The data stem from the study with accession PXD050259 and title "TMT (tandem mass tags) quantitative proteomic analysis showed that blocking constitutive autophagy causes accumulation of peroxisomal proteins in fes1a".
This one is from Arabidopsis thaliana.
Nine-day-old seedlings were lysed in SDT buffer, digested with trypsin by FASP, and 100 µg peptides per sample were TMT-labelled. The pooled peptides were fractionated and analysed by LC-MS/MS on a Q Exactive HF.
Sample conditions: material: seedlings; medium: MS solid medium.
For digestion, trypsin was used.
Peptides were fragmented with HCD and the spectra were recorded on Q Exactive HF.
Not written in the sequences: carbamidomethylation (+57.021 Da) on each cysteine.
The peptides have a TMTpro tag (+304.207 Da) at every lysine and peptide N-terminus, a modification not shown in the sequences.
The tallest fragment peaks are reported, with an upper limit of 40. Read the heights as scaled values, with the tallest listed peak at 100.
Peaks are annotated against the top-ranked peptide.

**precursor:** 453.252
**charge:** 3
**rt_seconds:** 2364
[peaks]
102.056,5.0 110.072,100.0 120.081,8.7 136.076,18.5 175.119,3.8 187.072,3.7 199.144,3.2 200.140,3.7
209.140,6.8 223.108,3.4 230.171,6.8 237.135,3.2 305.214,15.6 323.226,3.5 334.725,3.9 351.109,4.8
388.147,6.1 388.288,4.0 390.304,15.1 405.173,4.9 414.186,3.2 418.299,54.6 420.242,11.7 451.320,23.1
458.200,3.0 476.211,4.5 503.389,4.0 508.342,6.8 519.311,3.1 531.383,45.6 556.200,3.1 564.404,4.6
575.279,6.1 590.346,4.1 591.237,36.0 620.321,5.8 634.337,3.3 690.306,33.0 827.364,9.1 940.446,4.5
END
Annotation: 405.173 [y(3) +RDD], 591.237 [y(5) +GE], 690.306 [y(6) +V], 827.364 [y(7) +H], 414.186 [y(7)++], 940.446 [y(8) +I], 418.299 [b(1) +I], 531.383 [b(2) +I], 334.725 [b(3)++ +H], 388.147 [y(3)-NH3], 390.304 [a(1)], 503.389 [a(2)], 187.072 [int. GE], 209.140 [int. HV-CO], 237.135 [int. HV], 458.200 [int. GERD], 102.056 [Imm-E], 110.072 [Imm-H], 305.214 [whole tag]
Potential peptides:
1. IIHVGERDD (99%)
Mods: only the fixed ones | Chemical formula: C52[13C]7H97N15[15N]2O19 | Calculated mass: 1356.7322 Da | Share of listed intensity explained: 72% | Bonds covered: 5 of 8 | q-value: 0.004 | Neutral mass: 1356.734 Da | Peptide ends: one end was not made by the enzyme | Order not shown by the fragments: G5-E6, R7-D9